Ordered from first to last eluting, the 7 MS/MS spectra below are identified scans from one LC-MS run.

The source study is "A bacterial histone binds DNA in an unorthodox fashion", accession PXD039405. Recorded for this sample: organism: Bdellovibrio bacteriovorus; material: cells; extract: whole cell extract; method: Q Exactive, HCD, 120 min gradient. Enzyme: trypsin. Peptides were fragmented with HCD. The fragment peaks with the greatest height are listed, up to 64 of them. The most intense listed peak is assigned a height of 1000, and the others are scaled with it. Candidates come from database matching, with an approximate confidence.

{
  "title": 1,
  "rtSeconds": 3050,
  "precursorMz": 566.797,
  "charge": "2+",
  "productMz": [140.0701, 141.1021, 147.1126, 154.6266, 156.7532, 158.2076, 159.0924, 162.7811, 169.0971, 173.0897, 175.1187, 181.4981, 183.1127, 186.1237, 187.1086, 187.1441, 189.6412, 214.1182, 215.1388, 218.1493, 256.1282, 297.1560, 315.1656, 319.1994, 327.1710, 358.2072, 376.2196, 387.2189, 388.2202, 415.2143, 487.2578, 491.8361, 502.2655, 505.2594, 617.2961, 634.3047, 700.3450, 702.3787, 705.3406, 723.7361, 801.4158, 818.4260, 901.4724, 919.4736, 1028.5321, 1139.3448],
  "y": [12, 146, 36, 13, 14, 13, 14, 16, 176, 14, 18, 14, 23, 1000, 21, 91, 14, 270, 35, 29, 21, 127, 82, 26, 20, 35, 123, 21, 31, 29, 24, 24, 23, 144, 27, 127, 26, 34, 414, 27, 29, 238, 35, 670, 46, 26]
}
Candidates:
- NVTLAEEGTAK [high]
Backbone bonds with an ion: 9 of 10 | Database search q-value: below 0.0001 | Precursor neutral mass: 1131.579 Da
What each peak is: 186.1237: a2, 919.4736: y9, 705.3406: y7, 214.1182: b2, 818.4260: y8, 505.2594: y5, 297.1560: b3-H2O, 634.3047: y6, 376.2196: y4, 187.1441: internal TL-CO, 315.1656: b3, 147.1126: y1, 215.1388: internal TL, 901.4724: y9-H2O, 358.2072: y4-H2O, 218.1493: y2, 319.1994: y3

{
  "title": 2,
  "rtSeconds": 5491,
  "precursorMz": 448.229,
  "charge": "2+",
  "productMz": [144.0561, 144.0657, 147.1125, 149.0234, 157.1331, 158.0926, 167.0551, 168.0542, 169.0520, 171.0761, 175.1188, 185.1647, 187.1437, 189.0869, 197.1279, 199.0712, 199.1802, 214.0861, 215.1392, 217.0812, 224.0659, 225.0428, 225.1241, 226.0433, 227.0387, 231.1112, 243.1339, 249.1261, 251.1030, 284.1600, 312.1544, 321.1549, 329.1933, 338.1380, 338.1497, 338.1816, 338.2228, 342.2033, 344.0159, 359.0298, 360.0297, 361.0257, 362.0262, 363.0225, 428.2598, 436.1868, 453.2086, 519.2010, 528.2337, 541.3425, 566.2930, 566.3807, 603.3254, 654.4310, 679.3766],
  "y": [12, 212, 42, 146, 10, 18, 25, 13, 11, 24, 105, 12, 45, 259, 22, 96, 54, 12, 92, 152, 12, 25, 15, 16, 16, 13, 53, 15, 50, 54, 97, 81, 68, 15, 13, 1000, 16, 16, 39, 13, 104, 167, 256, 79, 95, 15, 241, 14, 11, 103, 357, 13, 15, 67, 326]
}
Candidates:
- DTLLDYR [high]
Backbone bonds with an ion: 5 of 6 | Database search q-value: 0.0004 | Precursor neutral mass: 894.443 Da
What each peak is: 338.1816: y2, 566.2930: y4, 679.3766: y5, 189.0869: a2, 453.2086: y3, 217.0812: b2, 175.1188: y1, 312.1544: b3-H2O, 199.0712: b2-H2O, 215.1392: internal TL, 321.1549: y2-NH3, 187.1437: internal TL-CO, 197.1279: internal TL-H2O, 158.0926: y1-NH3, 342.2033: internal LLD, 436.1868: y3-NH3

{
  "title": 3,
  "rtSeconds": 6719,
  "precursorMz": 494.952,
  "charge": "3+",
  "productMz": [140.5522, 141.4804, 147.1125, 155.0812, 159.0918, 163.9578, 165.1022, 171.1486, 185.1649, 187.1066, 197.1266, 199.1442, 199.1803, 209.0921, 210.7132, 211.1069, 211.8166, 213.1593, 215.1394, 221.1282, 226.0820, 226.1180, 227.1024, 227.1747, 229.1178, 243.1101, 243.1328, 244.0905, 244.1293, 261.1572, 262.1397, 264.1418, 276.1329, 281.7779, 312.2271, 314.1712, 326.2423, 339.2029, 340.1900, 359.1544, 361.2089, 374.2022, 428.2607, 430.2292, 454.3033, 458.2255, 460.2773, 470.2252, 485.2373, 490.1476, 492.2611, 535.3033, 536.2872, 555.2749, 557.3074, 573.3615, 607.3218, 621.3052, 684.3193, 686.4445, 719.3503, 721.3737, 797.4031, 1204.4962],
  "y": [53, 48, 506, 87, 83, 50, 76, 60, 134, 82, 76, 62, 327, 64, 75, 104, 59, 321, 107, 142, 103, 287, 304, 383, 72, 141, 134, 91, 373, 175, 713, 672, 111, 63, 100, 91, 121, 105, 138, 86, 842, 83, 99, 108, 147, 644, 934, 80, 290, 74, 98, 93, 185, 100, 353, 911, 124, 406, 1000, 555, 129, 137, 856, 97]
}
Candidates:
- KDDVPEILIVVDK [high]
Backbone bonds with an ion: 11 of 12 | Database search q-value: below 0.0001 | Precursor neutral mass: 1481.834 Da
What each peak is: 684.3193: b6, 460.2773: y4, 573.3615: y5, 797.4031: b7, 361.2089: y3, 262.1397: y2, 458.2255: b4, 686.4445: y6, 147.1125: y1, 227.1747: internal IL, 244.1293: b2, 199.1803: internal IL-CO, 213.1593: internal IV, 227.1024: b2-NH3, 226.1180: b2-H2O, 243.1328: internal EI, 185.1649: internal IV-CO, 326.2423: internal LIV, 430.2292: a4, 215.1394: internal EI-CO, 312.2271: internal IVV, 555.2749: b5, 314.1712: internal VVD, 359.1544: b3, 197.1266: internal VP, 199.1442: internal VV, 171.1486: internal VV-CO

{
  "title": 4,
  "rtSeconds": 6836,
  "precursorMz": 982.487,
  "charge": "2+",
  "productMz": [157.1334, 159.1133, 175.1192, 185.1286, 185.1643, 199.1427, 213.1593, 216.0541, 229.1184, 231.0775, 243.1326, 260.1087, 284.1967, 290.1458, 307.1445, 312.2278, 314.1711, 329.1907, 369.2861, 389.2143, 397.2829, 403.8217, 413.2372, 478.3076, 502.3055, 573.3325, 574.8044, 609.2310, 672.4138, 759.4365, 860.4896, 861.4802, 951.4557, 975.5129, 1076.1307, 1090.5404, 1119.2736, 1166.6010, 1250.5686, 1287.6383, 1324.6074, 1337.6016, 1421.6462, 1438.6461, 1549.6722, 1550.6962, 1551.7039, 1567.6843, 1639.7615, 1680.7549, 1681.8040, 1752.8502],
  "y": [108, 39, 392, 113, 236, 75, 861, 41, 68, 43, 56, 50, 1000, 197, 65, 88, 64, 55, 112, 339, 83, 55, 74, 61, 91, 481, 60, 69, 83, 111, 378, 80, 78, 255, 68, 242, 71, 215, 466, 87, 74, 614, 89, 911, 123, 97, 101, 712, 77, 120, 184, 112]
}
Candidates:
- VLAIETSC[+57.0215]DDTSVAIVDR [high]
Backbone bonds with an ion: 15 of 17 | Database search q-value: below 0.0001 | Precursor neutral mass: 1962.959 Da
What each peak is: 284.1967: b3, 1438.6461: y13, 213.1593: b2, 1567.6843: y14, 1337.6016: y12, 573.3325: y5, 1250.5686: y11, 175.1192: y1, 860.4896: y8, 389.2143: y3, 975.5129: y9, 1090.5404: y10, 185.1643: a2, 290.1458: y2, 1549.6722: y14-H2O, 1680.7549: y15, 185.1286: internal LA, 369.2861: a4, 759.4365: y7, 157.1334: internal LA-CO, 502.3055: y4, 397.2829: b4, 314.1711: internal AIE, 243.1326: internal IE

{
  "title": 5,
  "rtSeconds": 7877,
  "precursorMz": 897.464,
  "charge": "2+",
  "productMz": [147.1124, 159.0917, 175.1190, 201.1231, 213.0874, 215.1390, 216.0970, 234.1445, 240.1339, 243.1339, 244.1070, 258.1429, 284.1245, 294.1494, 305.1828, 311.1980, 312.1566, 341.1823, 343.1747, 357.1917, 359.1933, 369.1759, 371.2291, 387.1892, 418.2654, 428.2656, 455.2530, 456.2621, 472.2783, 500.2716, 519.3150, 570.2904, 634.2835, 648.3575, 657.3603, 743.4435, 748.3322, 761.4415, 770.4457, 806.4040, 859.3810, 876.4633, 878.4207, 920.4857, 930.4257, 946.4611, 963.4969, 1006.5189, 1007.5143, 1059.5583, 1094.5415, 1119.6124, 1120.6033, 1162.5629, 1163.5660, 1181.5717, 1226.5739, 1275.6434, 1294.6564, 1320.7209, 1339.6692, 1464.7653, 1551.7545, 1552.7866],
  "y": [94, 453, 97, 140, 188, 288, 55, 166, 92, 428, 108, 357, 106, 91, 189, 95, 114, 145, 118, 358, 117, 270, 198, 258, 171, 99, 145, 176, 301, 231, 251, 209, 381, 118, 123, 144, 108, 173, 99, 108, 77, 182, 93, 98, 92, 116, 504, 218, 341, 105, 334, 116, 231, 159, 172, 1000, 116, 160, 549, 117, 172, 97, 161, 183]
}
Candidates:
- LESGLLSMSDLETLASK [high]
Backbone bonds with an ion: 15 of 16 | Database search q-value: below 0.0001 | Precursor neutral mass: 1792.913 Da
What each peak is: 1181.5717: y11, 1294.6564: y12, 963.4969: y9, 243.1339: b2, 258.1429: internal SGL, 1094.5415: y10, 472.2783: a5, 215.1390: a2, 369.1759: b4-H2O, 387.1892: b4, 519.3150: y5, 500.2716: b5, 371.2291: internal SGLL, 305.1828: y3, 876.4633: y8, 761.4415: y7, 1163.5660: y11-H2O, 418.2654: y4, 234.1445: y2, 201.1231: internal LS, 648.3575: y6, 359.1933: a4, 312.1566: b3-H2O, 1464.7653: y14, 147.1124: y1, 240.1339: internal SGL-H2O

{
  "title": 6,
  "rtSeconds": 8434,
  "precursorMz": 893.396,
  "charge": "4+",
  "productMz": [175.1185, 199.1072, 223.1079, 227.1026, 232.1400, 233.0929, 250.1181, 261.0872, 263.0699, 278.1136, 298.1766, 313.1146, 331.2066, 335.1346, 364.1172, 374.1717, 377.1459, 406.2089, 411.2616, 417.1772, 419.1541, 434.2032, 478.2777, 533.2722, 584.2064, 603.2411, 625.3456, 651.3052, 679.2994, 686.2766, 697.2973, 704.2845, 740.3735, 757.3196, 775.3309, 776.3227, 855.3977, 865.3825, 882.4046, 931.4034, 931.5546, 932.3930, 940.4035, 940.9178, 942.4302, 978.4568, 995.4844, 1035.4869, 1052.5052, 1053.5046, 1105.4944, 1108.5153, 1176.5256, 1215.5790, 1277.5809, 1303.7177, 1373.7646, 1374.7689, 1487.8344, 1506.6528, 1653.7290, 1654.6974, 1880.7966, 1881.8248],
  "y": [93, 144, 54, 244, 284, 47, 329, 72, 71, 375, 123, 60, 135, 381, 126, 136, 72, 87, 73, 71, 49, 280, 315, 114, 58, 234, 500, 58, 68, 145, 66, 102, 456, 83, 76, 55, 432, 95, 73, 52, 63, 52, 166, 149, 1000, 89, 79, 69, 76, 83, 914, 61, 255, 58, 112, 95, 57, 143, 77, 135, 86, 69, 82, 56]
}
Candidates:
- NYGVVYDALGYTDM[+15.9949]LPEFGGDTAYSDDFFVGR [high]
Backbone bonds with an ion: 22 of 31 | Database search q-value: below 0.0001 | Precursor neutral mass: 3569.555 Da
What each peak is: 942.4302: y8, 1105.4944: y9, 625.3456: y5, 740.3735: y6, 855.3977: y7, 335.1346: b3, 278.1136: b2, 250.1181: a2, 478.2777: y4, 232.1400: y2, 434.2032: b4, 1176.5256: y10, 227.1026: internal PE, 603.2411: internal PEFGGD, 940.4035: y17++, 199.1072: internal PE-CO, 374.1717: internal PEF, 331.2066: y3, 1506.6528: y14, 364.1172: internal TDM[+15.9949], 533.2722: b5, 1277.5809: y11, 175.1185: y1, 978.4568: b9-NH3, 406.2089: a4, 1653.7290: y15, 1053.5046: b10 M+1, 995.4844: b9, 1052.5052: b10, 882.4046: b8, 261.0872: b2-NH3, 377.1459: internal FGGD, 417.1772: b4-NH3, 263.0699: internal DM[+15.9949], 1035.4869: b10-NH3, 1215.5790: b11, 931.4034: y17-H2O++

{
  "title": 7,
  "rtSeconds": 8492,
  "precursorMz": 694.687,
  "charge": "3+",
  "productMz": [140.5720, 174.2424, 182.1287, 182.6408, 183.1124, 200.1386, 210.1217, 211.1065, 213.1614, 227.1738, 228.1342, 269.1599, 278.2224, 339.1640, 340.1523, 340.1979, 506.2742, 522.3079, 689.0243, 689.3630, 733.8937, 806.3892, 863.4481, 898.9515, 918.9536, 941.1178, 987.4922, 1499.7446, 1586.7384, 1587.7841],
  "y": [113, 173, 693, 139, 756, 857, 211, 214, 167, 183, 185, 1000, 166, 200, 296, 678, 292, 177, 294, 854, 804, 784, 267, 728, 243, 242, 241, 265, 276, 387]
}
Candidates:
- QVEMQFSSFLREFIAHI [fairly high]
Backbone bonds with an ion: 5 of 16 | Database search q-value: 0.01 | Precursor neutral mass: 2081.039 Da
What each peak is: 269.1599: y2, 200.1386: a2, 733.8937: y12++, 806.3892: b13-H2O++, 340.1979: y3, 340.1523: b3-NH3, 863.4481: y14++, 918.9536: y15-H2O++, 211.1065: b2-NH3, 210.1217: b2-H2O, 339.1640: b3-H2O, 228.1342: b2